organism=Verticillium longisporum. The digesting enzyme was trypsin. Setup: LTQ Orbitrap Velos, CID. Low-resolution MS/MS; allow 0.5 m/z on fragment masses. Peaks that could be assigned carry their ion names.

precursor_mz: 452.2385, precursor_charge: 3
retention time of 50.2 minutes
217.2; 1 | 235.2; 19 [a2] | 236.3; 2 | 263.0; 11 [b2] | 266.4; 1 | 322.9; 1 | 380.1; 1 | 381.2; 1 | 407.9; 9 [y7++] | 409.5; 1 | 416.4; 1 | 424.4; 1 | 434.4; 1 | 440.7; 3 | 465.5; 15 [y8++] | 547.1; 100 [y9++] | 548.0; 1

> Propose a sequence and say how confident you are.
DFYDGLLDIKR
Match confidence: very high
Lower-ranked matches: none close

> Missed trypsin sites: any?
Yes; the enzyme missed 1, after K10.

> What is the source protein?
Tryptophan--tRNA ligase, cytoplasmic (BN1708_004121, A0A0G4LVJ7), residues 1171 to 1181; it is shared, with other genes numbering 2.